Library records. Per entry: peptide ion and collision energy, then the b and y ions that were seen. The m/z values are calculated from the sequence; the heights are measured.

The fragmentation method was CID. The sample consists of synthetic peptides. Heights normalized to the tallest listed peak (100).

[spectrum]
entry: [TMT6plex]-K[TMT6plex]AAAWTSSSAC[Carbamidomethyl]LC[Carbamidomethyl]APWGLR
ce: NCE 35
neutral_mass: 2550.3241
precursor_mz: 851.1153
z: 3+
# m/z,intensità (%),assegnazione
365.255,33,b3(2+)
400.773,33,b4(2+)
493.813,50,b5(2+)
544.337,67,b6(2+)
587.428,33,b1
602.292,67,y10(2+)
628.357,83,y5
631.369,50,b8(2+)
674.885,67,b9(2+)
699.394,50,y6
710.403,67,b10(2+)
729.502,17,b3
783.364,17,y14(2+)
790.419,100,b11(2+)
800.539,83,b4
859.424,67,y7
926.976,83,b13(2+)
962.495,83,b14(2+)
972.508,50,y8
986.619,33,b5
1087.666,17,b6
1104.061,33,b16(2+)
1132.539,83,y9
1203.576,33,y10
1290.608,33,y11
1377.640,17,y12
1464.672,17,y13

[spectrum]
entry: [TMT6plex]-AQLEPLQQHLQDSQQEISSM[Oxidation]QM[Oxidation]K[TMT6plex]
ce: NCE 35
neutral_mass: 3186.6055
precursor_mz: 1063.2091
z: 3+
# m/z,intensità (%),assegnazione
376.276,6,y1
429.266,6,b2
542.350,6,b3
637.856,28,b9(2+)
651.370,11,y3
671.393,67,b4
671.831,11,y9(2+)
694.398,44,b10(2+)
758.428,33,b11(2+)
815.941,100,b12(2+)
859.457,11,b13(2+)
881.529,22,b6
885.437,17,y5
923.486,33,b14(2+)
957.461,11,y14(2+)
972.469,44,y6
987.516,39,b15(2+)
1009.588,39,b7
1025.990,17,y15(2+)
1052.037,50,b16(2+)
1085.553,17,y7
1108.579,72,b17(2+)
1137.646,28,b8
1152.095,17,b18(2+)
1195.611,22,b19(2+)
1214.596,11,y8
1259.117,28,y19(2+)
1269.129,6,b20(2+)
1274.705,11,b9
1333.158,11,b21(2+)
1342.654,11,y9
1380.181,6,y21(2+)
1387.790,11,b10
1406.676,11,b22(2+)
1470.713,11,y10
1515.848,11,b11
1557.745,33,y11
1630.875,6,b12
1672.772,11,y12

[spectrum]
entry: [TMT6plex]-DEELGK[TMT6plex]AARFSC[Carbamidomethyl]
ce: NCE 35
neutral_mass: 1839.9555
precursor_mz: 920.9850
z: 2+
# m/z,intensità (%),assegnazione
345.197,17,b1
413.149,1,y3
474.240,14,b2
534.795,2,y7(2+)
563.305,4,y8(2+)
565.827,5,b6(2+)
569.250,6,y4
601.345,5,b7(2+)
603.282,26,b3
619.847,14,y9(2+)
636.864,8,b8(2+)
640.287,8,y5
684.369,13,y10(2+)
711.324,13,y6
714.914,32,b9(2+)
716.366,12,b4
748.890,100,y11(2+)
773.388,4,b5
788.448,13,b10(2+)
831.964,38,b11(2+)
1068.582,6,y7
1125.604,23,y8
1130.646,13,b6
1201.683,7,b7
1238.688,24,y9
1272.720,7,b8
1367.730,11,y10
1496.773,17,y11

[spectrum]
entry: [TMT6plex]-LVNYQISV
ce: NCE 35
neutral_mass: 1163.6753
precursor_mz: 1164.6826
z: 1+
# m/z,intensità (%),assegnazione
343.254,4,b1
442.323,12,b2
556.366,20,b3
719.429,30,b4
847.488,100,b5
960.572,87,b6
1047.604,38,b7

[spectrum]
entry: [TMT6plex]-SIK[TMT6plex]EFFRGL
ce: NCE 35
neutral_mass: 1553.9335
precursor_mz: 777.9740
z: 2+
# m/z,intensità (%),assegnazione
317.202,11,b1
345.224,5,y3
430.286,7,b2
458.797,18,b4(2+)
492.293,9,y4
532.331,19,b5(2+)
563.335,7,y7(2+)
605.865,23,b6(2+)
619.877,16,y8(2+)
639.361,73,y5
683.916,100,b7(2+)
712.427,24,b8(2+)
768.404,34,y6
787.544,19,b3
916.587,68,b4
1063.655,12,b5
1125.662,18,y7
1210.724,12,b6
1238.746,11,y8
1366.825,1,b7

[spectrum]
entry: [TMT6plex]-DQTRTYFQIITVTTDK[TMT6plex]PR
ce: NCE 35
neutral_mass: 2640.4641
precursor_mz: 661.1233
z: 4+
# m/z,intensità (%),assegnazione
272.172,4,y2
315.218,34,y3(2+)
316.189,1,y6(3+)
345.197,9,b1
365.706,4,b4(2+)
372.732,1,y4(2+)
416.230,1,b5(2+)
423.256,2,y5(2+)
473.256,6,b2
497.761,2,b6(2+)
500.970,1,y11(3+)
523.314,3,y7(2+)
571.296,6,b7(2+)
573.838,7,y8(2+)
574.303,6,b3
604.347,3,y13(3+)
629.430,9,y3
630.380,19,y9(2+)
635.325,100,b8(2+)
638.030,2,y14(3+)
686.922,10,y10(2+)
690.063,2,y15(3+)
691.867,21,b9(2+)
723.746,1,y16(3+)
730.405,2,b4
744.457,3,y4
748.409,12,b10(2+)
750.951,6,y11(2+)
766.432,29,y17(3+)
790.774,34,b16(3+)
798.933,10,b11(2+)
823.125,9,b17(3+)
824.485,7,y12(2+)
831.452,1,b5
845.504,4,y5
848.467,6,b12(2+)
898.991,3,b13(2+)
906.017,2,y13(2+)
946.552,5,y6
949.515,1,b14(2+)
956.541,1,y14(2+)
1007.028,43,b15(2+)
1045.620,1,y7
1146.668,3,y8

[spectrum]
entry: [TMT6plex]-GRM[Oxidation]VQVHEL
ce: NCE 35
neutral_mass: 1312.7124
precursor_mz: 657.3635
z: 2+
# m/z,intensità (%),assegnazione
398.203,1,y3
458.765,1,b6(2+)
527.295,6,b7(2+)
591.816,11,b8(2+)
625.330,100,y5
916.524,1,b6

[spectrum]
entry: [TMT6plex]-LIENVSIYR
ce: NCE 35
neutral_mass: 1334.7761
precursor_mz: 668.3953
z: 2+
# m/z,intensità (%),assegnazione
338.182,2,y2
343.254,14,b1
451.266,1,y3
456.338,9,b2
538.298,7,y4
585.381,13,b3
637.367,100,y5
699.424,12,b4
751.410,15,y6
798.492,9,b5
880.452,13,y7
885.524,11,b6
993.536,23,y8
998.608,8,b7
1161.672,10,b8

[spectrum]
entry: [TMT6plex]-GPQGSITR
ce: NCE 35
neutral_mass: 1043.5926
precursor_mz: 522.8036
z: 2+
# m/z,intensità (%),assegnazione
175.119,38,y1
276.167,7,y2
287.192,38,b1
331.185,1,y6(2+)
379.711,6,y7(2+)
384.244,5,b2
389.251,5,y3
476.283,10,y4
512.303,26,b3
533.304,21,y5
569.324,21,b4
656.357,70,b5
661.363,4,y6
758.416,60,y7
769.441,100,b6
870.488,78,b7

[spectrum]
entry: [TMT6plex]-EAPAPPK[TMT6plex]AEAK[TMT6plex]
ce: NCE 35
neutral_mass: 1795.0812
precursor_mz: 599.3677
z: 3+
# m/z,intensità (%),assegnazione
188.642,2,y1(2+)
359.213,59,b1
376.276,15,y1
430.250,74,b2
447.313,35,y2
502.829,15,y5(2+)
527.303,17,b3
551.355,42,y6(2+)
575.355,44,b7(2+)
576.355,27,y3
610.874,13,b8(2+)
635.400,12,y8(2+)
647.393,28,y4
675.395,34,b9(2+)
683.927,100,y9(2+)
695.393,1,b5
710.914,11,b10(2+)
719.445,53,y10(2+)
792.445,1,b6
1004.650,4,y5
1101.703,7,y6
1198.756,5,y7

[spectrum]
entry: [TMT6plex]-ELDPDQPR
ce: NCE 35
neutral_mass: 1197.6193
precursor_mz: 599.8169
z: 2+
# m/z,intensità (%),assegnazione
175.119,1,y1
272.172,2,y2
359.213,3,b1
400.230,34,y3
472.297,2,b2
587.324,100,b3
612.310,83,y5
727.337,1,y6
799.404,33,b5
840.421,1,y7
927.462,4,b6

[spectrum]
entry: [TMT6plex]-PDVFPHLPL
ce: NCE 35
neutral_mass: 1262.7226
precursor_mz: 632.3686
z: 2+
# m/z,intensità (%),assegnazione
229.155,13,y2
342.239,3,y3
442.250,4,b2
461.753,100,b6(2+)
518.295,100,b7(2+)
541.318,2,b3
566.821,8,b8(2+)
576.350,5,y5
688.387,14,b4
785.440,2,b5
822.487,1,y7
922.498,8,b6
1035.583,36,b7

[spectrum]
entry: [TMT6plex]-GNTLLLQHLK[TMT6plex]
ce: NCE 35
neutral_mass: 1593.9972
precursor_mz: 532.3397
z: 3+
# m/z,intensità (%),assegnazione
313.713,51,y3(2+)
376.276,98,y1
377.742,23,y4(2+)
401.235,3,b2
434.284,17,y5(2+)
489.360,100,y2
490.826,34,y6(2+)
502.282,15,b3
547.368,1,y7(2+)
553.830,80,b8(2+)
610.372,43,b9(2+)
615.366,39,b4
626.419,92,y3
654.914,2,y9(2+)
728.450,79,b5
754.477,14,y4
841.534,30,b6
867.561,5,y5
969.593,46,b7
980.645,1,y6